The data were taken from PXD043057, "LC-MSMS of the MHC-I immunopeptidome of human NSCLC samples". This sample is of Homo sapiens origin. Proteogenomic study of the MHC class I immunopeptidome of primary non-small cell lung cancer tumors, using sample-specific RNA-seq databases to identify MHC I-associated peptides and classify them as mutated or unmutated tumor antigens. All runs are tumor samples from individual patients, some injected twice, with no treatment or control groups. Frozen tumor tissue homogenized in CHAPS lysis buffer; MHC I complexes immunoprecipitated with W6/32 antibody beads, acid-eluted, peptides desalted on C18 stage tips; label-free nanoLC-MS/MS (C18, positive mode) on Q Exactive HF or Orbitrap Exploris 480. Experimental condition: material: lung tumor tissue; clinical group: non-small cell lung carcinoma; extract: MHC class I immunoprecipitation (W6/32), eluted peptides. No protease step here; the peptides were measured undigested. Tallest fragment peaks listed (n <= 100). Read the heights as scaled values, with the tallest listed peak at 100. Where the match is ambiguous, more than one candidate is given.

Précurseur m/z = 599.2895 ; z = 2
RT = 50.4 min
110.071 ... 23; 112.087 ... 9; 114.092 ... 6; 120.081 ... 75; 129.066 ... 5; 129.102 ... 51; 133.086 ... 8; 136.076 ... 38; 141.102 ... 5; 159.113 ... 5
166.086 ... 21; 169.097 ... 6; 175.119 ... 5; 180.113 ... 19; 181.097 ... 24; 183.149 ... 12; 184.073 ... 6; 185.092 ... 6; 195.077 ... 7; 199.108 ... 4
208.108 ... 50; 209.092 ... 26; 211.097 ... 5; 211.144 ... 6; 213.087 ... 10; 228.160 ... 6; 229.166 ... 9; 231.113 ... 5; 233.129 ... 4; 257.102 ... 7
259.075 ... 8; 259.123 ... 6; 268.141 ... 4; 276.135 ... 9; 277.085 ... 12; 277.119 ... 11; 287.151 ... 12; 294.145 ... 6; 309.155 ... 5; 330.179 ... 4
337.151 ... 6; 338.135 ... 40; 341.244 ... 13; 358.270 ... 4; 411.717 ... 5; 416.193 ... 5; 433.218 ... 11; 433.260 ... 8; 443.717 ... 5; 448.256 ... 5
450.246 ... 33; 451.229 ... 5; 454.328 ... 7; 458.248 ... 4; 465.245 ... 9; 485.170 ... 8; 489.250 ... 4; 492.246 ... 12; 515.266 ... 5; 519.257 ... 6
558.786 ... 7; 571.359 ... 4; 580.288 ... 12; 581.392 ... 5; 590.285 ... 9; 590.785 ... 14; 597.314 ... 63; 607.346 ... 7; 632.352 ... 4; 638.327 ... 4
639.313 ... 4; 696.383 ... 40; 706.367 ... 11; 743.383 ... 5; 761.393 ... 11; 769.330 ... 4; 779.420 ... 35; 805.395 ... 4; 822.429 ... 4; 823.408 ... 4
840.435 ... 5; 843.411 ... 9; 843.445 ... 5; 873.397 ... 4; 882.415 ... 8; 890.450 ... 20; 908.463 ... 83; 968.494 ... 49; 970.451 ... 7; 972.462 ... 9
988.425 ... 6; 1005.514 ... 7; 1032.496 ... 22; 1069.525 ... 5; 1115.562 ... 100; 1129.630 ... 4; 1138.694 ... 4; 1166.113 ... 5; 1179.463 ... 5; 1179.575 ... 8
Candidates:
1. QPEM[Oxidation]VFRQF, probability 0.99
PTMs: oxidation on M4; Formula: C54H80N14O15S; Calculated mass: 1196.5648 Da; Precursor mass error: -0.3 ppm; Observed mass: 1196.564 Da
Fragment annotation: y1 166.09, y2 294.15, y3 450.25, y4 597.31, y5 696.38, y6 843.41, y7 972.46, b8 1032.50, y2-H2O 276.14, y2-NH3 277.12, y3-NH3 433.22, y4-NH3 580.29, y6-CH4SO 779.42, y7-CH4SO 908.46, y8-CH4SO 1005.51, b2-H2O 208.11, b2-NH3 209.09, b3-H2O 337.15, b3-NH3 338.14, b4-NH3 485.17, b7-CH4SO 840.44, b7-H2O^2+ 443.72, b8-CH4SO 968.49, precursor-H2O^2+ 590.29, Imm-R-NH3 112.09, Imm-F 120.08